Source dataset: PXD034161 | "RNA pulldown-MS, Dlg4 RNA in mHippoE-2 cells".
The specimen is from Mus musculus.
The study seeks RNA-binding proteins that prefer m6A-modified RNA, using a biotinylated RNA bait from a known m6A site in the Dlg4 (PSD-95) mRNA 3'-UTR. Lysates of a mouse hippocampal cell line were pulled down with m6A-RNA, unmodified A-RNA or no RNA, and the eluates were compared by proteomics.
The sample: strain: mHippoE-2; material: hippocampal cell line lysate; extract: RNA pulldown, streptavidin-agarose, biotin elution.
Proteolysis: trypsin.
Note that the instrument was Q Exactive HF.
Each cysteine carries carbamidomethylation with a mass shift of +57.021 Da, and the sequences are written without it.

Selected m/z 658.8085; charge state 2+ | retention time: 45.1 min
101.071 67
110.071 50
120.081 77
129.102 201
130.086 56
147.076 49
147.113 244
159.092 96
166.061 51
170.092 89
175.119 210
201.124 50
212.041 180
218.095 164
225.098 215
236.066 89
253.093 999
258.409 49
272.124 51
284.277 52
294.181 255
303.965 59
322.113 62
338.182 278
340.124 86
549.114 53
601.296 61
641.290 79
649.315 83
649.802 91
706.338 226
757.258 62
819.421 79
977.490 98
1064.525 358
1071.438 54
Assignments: 110.071 = imm H; 120.081 = imm F; 129.102 = y1-H2O; 130.086 = y1-NH3; 147.113 = y1; 225.098 = a2; 253.093 = b2; 294.181 = y2; 322.113 = b3-H2O; 340.124 = b3; 601.296 = y11 2+; 649.315 = y5; 649.802 = p-H2O 2+; 706.338 = y6; 819.421 = y7; 977.490 = y9; 1064.525 = y10
Sequence: DHSGTLGPEEFK
Conf.: secure
Modified residues: none
Theoretical neutral mass: 1315.6044 Da
Precursor mass error: -1.5 ppm
Explained intensity: 65%
Bonds covered: 8 of 11
Protein match: Alpha-actinin-1 (Actn1, Q7TPR4)
Residues whose order the peaks leave open: G4-T5, P8-E10